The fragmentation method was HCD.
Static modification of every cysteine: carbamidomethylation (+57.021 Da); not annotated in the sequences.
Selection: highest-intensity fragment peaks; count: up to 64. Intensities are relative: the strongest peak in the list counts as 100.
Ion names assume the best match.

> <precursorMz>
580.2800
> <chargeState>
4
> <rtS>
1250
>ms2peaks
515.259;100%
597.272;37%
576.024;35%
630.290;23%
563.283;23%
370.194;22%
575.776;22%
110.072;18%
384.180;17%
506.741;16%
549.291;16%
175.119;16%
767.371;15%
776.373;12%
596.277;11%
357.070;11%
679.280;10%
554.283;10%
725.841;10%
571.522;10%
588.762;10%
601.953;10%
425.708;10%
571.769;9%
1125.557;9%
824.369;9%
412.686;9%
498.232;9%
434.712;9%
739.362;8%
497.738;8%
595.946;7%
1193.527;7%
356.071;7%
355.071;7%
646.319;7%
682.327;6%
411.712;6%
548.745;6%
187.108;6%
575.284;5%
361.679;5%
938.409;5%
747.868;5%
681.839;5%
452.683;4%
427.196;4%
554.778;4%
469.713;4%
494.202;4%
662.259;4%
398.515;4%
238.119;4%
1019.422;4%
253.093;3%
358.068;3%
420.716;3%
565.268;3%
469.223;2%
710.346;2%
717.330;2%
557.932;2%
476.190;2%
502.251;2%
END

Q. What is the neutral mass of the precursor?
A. Mass (neutral) 2317.091 Da, computed as (m/z − 1.00728) × 4.

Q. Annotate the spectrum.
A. 175.119 y1 +R; 515.259 y4 +PQD; 630.290 y5 +D; 384.180 y6++ +H; 824.369 y7 +G; 412.686 y7++; 938.409 y8 +N; 469.713 y8++; 548.745 y10++ +SA; 1193.527 y11 +P; 597.272 y11++; 398.515 y11+++; 682.327 y13++ +GL; 725.841 y14++ +S; 502.251 b4; 767.371 b6 +QH; 434.712 b7++ +T; 506.741 b9++ +SG; 1125.557 b10 +L; 563.283 b10++; 747.868 b14++; 776.373 b15++ +G; 601.953 b17+++ +HD; 498.232 y4-NH3; 588.762 y11-NH3++; 717.330 y14-NH3++; 425.708 b7-H2O++; 469.223 b8-H2O++; 497.738 b9-H2O++; 554.283 b10-H2O++; 554.778 b10-NH3++; 646.319 b12-H2O++; 681.839 b13-H2O++; 739.362 b14-NH3++; 575.776 parent-H2O++++; 576.024 parent-NH3++++; 253.093 internal HD; 427.196 internal PSANG; 110.072 imm H

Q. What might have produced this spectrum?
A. [Gln->pyro-Glu]-QPHRQHTSGLPSANGHDPQDR 99%

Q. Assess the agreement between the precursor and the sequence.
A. Using the theoretical m/z of 580.2747, one obtains an error of +9.2 ppm.

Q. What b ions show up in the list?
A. b4, b6, b7, b9, b10, b14, b15 and b17.

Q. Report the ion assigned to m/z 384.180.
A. Assignment for m/z 384.180: y6++, i.e. the last 6 residues (HDPQDR), charge 2+.

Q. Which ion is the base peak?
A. The ion at m/z 515.259 is y4, corresponding to the last 4 residues (PQDR), charge 1+.